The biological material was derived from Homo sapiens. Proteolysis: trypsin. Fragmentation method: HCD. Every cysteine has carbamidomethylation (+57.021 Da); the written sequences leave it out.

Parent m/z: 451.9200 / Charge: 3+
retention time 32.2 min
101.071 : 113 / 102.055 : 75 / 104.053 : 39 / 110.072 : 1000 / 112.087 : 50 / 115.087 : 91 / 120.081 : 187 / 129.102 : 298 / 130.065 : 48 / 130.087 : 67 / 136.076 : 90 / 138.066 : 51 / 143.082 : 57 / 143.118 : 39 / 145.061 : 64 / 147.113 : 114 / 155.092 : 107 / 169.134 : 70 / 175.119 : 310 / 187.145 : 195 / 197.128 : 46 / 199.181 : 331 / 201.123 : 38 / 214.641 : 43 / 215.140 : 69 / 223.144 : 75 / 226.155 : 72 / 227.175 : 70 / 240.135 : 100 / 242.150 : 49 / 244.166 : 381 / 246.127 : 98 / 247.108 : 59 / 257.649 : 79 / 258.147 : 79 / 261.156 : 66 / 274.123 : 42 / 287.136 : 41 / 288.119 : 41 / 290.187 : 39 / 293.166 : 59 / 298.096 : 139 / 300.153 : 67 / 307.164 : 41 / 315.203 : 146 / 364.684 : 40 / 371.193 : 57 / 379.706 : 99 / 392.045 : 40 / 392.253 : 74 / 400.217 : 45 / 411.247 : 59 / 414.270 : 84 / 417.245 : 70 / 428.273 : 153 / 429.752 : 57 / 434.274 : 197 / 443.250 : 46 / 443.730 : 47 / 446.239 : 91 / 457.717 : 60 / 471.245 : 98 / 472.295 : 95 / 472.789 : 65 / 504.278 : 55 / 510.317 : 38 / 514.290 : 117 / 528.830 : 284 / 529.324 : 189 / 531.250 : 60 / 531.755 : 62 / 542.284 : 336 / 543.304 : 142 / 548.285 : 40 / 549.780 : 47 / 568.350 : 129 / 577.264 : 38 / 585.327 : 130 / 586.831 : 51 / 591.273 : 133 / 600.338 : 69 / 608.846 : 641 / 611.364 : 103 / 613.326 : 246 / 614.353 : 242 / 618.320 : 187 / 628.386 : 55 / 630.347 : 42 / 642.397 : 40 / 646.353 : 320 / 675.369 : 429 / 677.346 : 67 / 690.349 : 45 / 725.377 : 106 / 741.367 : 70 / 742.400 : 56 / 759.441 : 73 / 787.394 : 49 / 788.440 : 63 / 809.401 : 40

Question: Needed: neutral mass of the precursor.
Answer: 1352.738 Da = 3 × (m/z − 1.00728).

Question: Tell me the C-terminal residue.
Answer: R (arginine).

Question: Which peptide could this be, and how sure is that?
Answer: HCLTTLTVPRR, probability 99%

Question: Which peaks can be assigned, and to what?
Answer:
175.119 → y1
428.273 → y3
214.641 → y3++
628.386 → y5
528.830 → y9++
608.846 → y10++
298.096 → b2
411.247 → y3-NH3
510.317 → y4-NH3
611.364 → y5-NH3
600.338 → y10-NH3++
809.401 → b7-H2O
446.239 → prec-NH3+++
110.072 → H immonium
112.087 → R-NH3 immonium

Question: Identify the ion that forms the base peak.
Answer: The signal at m/z 110.072 is annotated H immonium: the immonium ion of histidine.

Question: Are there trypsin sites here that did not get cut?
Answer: Yes; the enzyme missed 1, after R10.

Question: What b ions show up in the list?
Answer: b2.

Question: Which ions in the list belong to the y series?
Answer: y1, y3, y5, y9 and y10.